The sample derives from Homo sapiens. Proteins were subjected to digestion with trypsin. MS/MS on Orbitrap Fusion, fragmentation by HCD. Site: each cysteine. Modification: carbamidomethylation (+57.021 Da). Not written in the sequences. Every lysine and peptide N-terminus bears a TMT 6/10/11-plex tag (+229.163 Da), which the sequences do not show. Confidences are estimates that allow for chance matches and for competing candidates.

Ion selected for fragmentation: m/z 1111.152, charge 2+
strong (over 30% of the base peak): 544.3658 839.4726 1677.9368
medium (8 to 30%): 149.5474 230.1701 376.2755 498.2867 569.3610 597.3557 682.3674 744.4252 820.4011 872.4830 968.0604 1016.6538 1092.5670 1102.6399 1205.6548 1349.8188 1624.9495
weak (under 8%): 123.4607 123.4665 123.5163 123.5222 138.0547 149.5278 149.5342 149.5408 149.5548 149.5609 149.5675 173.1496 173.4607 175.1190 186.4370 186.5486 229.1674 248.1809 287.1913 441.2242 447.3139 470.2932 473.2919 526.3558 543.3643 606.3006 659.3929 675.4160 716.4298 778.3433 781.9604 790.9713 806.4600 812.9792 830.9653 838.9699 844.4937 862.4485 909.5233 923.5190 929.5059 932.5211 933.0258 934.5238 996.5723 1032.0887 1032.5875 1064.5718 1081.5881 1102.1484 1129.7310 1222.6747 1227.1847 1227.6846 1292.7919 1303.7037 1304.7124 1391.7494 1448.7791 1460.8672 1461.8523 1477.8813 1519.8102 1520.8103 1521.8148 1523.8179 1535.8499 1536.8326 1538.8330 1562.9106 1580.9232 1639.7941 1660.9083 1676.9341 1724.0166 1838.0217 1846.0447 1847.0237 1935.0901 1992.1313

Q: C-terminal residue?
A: Residue: lysine (K).

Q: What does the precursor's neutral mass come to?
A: 2220.289 Da, obtained as 2 × (m/z − 1.00728).

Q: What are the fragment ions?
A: 230.1701 (intact tag) | 287.1913 (b1) | 376.2755 (y1) | 447.3139 (y2) | 470.2932 (a3) | 473.2919 (internal-KD) | 498.2867 (b3) | 526.3558 (y3-H2O) | 544.3658 (y3) | 569.3610 (a4) | 597.3557 (b4) | 659.3929 (y4) | 675.4160 (y8²⁺) | 716.4298 (a5) | 744.4252 (b5) | 781.9604 (b10²⁺) | 812.9792 (y10²⁺) | 830.9653 (b11-NH3²⁺) | 839.4726 (b11²⁺) | 844.4937 (a6) | 872.4830 (b6) | 923.5190 (b13²⁺) | 929.5059 (b7) | 968.0604 (y13²⁺) | 1016.6538 (y5) | 1064.5718 (a8) | 1092.5670 (b8) | 1102.1484 (p-H2O²⁺) | 1102.6399 (p-NH3²⁺) | 1129.7310 (y6) | 1205.6548 (b9) | 1292.7919 (y7) | 1349.8188 (y8) | 1477.8813 (y9) | 1562.9106 (b10) | 1624.9495 (y10) | 1660.9083 (b11-NH3) | 1677.9368 (b11) | 1724.0166 (y11) | 1846.0447 (b13)

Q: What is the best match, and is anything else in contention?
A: GPNVFQGYLKDPAK
ID confidence: confident, 99%

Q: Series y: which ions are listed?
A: y1, y2, y3, y4, y5, y6, y7, y8, y9, y10, y11 and y13.